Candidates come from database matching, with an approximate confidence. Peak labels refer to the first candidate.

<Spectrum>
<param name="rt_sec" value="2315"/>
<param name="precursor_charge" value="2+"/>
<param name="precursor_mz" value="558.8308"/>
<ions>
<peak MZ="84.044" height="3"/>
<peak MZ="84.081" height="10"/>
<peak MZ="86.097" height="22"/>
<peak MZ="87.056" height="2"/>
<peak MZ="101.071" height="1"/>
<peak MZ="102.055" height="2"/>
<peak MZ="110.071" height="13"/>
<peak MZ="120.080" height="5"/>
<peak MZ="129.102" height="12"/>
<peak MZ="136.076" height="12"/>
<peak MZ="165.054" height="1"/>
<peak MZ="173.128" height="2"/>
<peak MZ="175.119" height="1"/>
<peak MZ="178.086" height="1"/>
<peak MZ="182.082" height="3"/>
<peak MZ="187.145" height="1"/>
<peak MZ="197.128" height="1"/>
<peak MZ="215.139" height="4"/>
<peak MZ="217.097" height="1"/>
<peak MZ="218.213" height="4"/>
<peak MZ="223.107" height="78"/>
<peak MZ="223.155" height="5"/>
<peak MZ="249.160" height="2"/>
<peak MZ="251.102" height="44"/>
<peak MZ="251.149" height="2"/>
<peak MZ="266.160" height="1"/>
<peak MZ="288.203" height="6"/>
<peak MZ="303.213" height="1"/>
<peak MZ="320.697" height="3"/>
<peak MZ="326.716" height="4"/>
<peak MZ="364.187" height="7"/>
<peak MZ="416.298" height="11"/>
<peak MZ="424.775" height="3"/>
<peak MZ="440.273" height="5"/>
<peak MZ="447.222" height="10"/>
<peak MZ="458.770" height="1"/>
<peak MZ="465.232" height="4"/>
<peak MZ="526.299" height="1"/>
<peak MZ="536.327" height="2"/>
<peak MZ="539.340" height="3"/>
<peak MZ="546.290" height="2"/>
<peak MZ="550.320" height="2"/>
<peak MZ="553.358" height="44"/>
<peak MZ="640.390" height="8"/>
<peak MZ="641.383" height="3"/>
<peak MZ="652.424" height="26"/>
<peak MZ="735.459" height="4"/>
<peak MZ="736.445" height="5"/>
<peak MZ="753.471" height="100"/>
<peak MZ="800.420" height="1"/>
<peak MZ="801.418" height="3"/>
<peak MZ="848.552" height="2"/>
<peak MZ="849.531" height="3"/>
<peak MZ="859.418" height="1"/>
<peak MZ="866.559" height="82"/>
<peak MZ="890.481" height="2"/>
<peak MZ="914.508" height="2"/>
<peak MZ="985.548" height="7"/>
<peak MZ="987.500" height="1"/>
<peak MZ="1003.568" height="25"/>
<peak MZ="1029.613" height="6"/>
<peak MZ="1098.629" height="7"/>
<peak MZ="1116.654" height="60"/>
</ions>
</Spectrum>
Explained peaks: 288.203 y(2) +RI; 416.298 y(3) +K; 553.358 y(4) +H; 652.424 y(5) +V; 326.716 y(5)²⁺; 753.471 y(6) +T; 866.559 y(7) +L; 1029.613 y(8) +Y; 251.102 b(2) +SY; 364.187 b(3) +L; 465.232 b(4) +T; 985.548 b(8); 536.327 y(4)-NH3; 735.459 y(6)-H2O; 736.445 y(6)-NH3; 848.552 y(7)-H2O; 849.531 y(7)-NH3; 424.775 y(7)-H2O²⁺; 447.222 b(4)-H2O; 546.290 b(5)-H2O; 223.107 a(2); 550.320 prec-NH3²⁺; 1116.654 prec; 187.145 internal LT-CO; 197.128 internal LT-H2O; 215.139 internal LT; 266.160 internal HK; 84.081 imm. K-NH3; 86.097 imm. L/I; 110.071 imm. H; 136.076 imm. Y
Best match: SYLTVHKRI
Conf.: very high
Competing matches: none
Modifications: none | Molecular formula: C51H85N15O13 | Theoretical neutral mass: 1115.6451 Da | Precursor error: +1.7 ppm | Explained intensity: 83% | Bonds covered: 8 of 8 | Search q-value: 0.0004 | Precursor neutral mass: 1115.647 Da

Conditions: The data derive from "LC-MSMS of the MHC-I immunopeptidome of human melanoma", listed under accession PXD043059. Taxon: Homo sapiens. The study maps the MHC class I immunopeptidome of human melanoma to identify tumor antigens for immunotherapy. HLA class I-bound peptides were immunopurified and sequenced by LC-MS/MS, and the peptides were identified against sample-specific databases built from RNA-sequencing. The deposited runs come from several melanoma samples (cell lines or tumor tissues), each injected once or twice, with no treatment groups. Recorded for this sample: extract: MHC class I immunoprecipitated peptides. No protease was used to prepare these peptides. Tandem mass spectra were obtained on orbitrap.